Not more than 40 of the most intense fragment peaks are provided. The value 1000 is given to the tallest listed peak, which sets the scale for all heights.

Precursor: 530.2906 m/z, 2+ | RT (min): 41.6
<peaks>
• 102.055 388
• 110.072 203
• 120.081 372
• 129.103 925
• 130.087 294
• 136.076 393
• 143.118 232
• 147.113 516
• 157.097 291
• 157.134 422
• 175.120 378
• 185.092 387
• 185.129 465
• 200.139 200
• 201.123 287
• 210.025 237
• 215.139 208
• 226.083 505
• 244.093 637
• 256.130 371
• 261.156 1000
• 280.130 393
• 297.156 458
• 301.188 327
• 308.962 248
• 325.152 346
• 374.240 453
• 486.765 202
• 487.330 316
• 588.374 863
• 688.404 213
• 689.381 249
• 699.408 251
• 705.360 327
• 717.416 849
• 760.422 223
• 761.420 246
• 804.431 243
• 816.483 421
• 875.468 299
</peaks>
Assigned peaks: 102.055 (a1) | 129.103 (y1-18) | 130.087 (y1-17) | 147.113 (y1) | 215.139 (internal TL) | 226.083 (b2-18) | 244.093 (b2) | 261.156 (y2) | 325.152 (b3-18) | 374.240 (y3) | 487.330 (y4) | 588.374 (y5) | 699.408 (y6-18) | 717.416 (y6) | 816.483 (y7)
Candidate: ENVETLINK
Confidence: confident
Formula: C45H78N12O17 | Calculated mass: 1058.5608 Da | Matched intensity: 51% | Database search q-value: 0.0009 | Source protein: Sugar ABC transporter substrate-binding protein (chvE, A0ABT6TLF7)

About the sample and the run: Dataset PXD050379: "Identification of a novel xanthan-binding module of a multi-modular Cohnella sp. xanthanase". Sampled organism(s): Cohnella sp. Conditions of this sample: strain: 56 VKM B-36720; genome: JAZDQE000000000; material: culture supernatant (secretome); extract: in-gel tryptic digest. Protein digestion was performed with trypsin. The instrument was Q Exactive HF, and the fragmentation method was HCD.